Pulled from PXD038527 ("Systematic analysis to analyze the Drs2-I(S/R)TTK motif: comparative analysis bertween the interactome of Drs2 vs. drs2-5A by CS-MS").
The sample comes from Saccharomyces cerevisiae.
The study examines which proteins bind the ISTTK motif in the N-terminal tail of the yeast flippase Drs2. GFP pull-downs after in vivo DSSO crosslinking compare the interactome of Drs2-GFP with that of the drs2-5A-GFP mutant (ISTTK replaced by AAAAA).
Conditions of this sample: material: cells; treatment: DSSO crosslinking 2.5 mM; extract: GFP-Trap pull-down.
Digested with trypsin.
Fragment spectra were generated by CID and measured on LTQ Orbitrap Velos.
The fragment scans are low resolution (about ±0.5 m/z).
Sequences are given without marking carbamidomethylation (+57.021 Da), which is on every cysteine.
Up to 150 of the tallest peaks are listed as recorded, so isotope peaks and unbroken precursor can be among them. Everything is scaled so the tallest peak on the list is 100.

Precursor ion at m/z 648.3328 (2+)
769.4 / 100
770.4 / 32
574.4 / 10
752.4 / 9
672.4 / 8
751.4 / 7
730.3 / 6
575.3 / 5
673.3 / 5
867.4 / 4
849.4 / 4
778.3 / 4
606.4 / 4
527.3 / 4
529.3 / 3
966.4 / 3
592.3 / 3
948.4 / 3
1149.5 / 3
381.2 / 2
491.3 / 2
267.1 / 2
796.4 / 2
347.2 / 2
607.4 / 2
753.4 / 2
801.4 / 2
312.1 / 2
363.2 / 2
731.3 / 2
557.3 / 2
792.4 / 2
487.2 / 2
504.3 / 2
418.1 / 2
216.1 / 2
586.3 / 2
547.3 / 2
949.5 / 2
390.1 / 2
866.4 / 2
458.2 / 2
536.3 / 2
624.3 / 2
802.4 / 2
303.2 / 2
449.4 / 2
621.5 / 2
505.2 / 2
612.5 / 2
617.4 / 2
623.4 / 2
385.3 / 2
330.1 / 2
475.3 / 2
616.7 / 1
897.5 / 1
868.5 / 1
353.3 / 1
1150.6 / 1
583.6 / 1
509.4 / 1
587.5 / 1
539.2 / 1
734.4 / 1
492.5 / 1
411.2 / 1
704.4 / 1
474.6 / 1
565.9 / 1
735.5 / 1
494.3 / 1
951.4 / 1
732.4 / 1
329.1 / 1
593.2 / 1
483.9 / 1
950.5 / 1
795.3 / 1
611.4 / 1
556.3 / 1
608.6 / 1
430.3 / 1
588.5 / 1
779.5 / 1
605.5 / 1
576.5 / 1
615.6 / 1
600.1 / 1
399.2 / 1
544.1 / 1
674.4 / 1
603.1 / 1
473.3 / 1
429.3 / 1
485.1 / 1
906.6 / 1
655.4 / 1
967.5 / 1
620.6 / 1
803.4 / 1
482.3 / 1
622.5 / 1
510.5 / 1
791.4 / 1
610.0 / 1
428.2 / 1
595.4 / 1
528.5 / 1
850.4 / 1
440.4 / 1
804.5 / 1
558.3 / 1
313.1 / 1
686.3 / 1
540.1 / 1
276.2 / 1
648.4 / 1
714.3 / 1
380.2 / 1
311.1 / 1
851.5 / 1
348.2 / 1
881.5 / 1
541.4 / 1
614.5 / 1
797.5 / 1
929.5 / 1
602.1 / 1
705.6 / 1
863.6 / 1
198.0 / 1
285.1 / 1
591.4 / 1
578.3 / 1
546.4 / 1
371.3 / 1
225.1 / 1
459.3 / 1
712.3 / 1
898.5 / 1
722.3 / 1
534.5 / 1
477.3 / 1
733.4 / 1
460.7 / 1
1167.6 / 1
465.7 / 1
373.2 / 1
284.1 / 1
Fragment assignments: 312.1 b3, 381.2 b4-H2O, 527.3 b5, 528.5 b5 isotope, 557.3 y5-H2O, 558.3 y5-H2O isotope, 606.4 b6-H2O, 672.4 y6, 751.4 y7-H2O, 752.4 y7-NH3, 753.4 y7-NH3 isotope, 769.4 y7, 770.4 y7 isotope, 1149.5 b11, 1150.6 b11 isotope
Candidate: (-17.03)-QLSSKPPANNEK
Estimated probability: 0.99
Next best: none
Chemical formula: C55H90N16O20 | Monoisotopic mass: 1294.6517 Da | Precursor error: -0.5 ppm | Explained intensity: 48% | Cleavages seen: 4 of 11 | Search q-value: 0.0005